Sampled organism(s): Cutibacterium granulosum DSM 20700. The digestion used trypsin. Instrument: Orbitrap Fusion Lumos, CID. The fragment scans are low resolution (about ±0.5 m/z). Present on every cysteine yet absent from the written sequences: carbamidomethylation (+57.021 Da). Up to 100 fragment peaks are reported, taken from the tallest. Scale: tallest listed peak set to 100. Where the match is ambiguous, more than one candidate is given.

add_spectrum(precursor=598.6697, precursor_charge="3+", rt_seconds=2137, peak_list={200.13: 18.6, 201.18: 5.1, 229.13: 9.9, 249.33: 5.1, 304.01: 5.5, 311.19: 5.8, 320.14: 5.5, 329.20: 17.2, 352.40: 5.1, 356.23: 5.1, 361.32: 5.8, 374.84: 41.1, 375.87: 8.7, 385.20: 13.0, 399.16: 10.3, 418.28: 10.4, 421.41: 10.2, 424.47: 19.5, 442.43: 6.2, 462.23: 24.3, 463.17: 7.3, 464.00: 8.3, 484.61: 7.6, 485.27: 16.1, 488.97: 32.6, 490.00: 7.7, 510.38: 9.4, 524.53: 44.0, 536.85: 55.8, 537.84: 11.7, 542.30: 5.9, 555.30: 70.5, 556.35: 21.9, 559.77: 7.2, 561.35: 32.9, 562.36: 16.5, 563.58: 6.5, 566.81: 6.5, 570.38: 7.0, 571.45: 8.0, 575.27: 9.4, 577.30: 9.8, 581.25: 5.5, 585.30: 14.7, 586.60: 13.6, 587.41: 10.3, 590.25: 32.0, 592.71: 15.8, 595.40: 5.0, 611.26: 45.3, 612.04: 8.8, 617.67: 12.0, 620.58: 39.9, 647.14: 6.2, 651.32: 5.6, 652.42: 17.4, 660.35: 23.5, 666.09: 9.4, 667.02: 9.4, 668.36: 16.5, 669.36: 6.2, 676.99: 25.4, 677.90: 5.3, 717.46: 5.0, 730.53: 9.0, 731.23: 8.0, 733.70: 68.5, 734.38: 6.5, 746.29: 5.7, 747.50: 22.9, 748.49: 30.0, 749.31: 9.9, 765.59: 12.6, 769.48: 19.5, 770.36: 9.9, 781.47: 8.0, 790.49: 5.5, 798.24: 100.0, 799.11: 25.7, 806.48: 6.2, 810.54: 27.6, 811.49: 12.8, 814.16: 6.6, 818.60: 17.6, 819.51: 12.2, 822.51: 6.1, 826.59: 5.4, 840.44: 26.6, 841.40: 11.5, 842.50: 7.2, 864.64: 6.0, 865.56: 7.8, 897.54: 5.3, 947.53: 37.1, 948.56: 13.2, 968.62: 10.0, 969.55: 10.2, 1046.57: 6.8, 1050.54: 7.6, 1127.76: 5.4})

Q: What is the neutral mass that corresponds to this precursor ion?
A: 1792.987 Da, obtained as 3 × (m/z − 1.00728).

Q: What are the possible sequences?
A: AKELLANTLATIHNER, near certain

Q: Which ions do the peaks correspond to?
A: 200.13 b(2), 311.19 b(3)-H2O, 329.20 b(3), 385.20 y(6)²⁺, 418.28 y(3), 421.41 b(8)²⁺, 555.30 y(4), 556.35 y(4) iso1, 585.30 y(10)²⁺, 592.71 p-H2O³⁺, 620.58 b(12)²⁺ or y(11)²⁺, 651.32 y(5)-NH3, 668.36 y(5), 669.36 y(5) iso1, 676.99 y(12)²⁺, 733.70 y(13)²⁺, 769.48 y(6), 770.36 y(6) iso1, 798.24 y(14)²⁺, 810.54 b(15)²⁺, 822.51 y(7)-H2O, 840.44 y(7)

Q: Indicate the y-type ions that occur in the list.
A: y3, y4, y5, y6, y7, y10, y12, y13 and y14.

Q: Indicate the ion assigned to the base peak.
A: The signal at m/z 798.24 is annotated y(14)²⁺: the last 14 residues (ELLANTLATIHNER), charge 2+.

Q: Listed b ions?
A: b2, b3, b8 and b15.

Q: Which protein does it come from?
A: Queuine tRNA-ribosyltransferase (tgt, U1F3M0), residues 358 to 373.